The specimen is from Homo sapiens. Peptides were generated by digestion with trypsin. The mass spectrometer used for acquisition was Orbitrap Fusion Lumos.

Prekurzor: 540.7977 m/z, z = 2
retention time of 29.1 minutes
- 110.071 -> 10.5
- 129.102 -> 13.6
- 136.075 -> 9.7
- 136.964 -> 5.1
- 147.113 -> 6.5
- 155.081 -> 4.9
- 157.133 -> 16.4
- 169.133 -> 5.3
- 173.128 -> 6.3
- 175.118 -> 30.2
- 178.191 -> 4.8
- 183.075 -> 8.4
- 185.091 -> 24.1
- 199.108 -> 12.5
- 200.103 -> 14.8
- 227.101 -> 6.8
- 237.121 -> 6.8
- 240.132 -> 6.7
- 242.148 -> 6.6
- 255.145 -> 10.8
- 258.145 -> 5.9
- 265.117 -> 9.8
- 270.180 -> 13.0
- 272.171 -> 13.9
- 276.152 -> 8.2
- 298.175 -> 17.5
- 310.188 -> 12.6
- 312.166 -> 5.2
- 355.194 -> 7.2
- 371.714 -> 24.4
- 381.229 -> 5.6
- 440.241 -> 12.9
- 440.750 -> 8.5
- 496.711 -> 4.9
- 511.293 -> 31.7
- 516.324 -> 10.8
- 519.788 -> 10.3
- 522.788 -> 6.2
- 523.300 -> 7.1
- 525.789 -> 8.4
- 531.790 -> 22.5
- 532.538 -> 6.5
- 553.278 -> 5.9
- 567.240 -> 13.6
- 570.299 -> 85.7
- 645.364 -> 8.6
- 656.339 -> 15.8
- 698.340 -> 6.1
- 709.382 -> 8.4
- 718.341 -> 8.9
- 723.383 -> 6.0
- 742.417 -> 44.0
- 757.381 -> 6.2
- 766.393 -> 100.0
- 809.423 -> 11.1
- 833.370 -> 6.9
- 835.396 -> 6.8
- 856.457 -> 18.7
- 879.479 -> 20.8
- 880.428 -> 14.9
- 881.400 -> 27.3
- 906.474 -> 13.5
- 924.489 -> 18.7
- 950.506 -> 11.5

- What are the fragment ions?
    155.08 int(PG)
  175.12 y1
  185.09 b2
  242.15 int(ALG)
  255.15 y2-NH3
  270.18 a3
  272.17 y2
  298.18 b3
  312.17 y3-NH3
  355.19 b4
  440.24 y9-NH3++
  511.29 b5
  531.79 prec-H2O++
  570.30 y6
  766.39 y8-NH3
  809.42 b9
  879.48 y9-NH3
  906.47 b10
  950.51 y10-NH3

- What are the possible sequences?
  (+42.01)-AALGRPGSGPR 0.99

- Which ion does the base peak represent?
  m/z 766.393 is labelled y8-NH3, which refers to the last 8 residues (GRPGSGPR), charge 1+ after loss of ammonia.

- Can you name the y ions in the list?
  y1, y2 and y6.

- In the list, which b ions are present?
  b2, b3, b4, b5, b9 and b10.

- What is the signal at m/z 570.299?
  The ion y6 accounts for m/z 570.299: the last 6 residues (PGSGPR), charge 1+.